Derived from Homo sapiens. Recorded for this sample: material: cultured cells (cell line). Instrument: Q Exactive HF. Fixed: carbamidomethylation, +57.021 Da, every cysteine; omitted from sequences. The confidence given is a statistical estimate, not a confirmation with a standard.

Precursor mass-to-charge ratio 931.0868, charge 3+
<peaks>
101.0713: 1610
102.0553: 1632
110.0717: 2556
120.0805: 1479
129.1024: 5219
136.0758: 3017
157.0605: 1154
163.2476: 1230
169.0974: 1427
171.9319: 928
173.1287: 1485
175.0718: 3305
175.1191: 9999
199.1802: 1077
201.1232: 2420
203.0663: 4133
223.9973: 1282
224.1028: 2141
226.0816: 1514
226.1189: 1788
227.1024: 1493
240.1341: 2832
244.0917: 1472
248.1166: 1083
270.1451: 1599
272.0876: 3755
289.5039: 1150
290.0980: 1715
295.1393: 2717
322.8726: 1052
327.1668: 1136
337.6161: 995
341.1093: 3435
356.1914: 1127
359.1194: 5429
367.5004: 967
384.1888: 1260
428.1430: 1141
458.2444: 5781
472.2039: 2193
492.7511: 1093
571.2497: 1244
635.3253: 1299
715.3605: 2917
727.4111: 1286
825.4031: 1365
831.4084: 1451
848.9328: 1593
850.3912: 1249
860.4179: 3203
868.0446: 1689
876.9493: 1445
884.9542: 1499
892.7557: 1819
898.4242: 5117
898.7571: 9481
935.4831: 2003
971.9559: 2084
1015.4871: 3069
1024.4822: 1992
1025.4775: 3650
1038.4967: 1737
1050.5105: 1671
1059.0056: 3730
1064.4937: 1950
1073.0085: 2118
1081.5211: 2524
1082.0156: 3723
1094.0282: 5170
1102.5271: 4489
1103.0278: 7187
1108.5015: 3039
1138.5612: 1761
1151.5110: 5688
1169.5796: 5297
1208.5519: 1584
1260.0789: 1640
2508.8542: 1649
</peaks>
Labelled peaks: nothing assigned
Peptide candidates: unidentified
Neutral mass: 2790.239 Da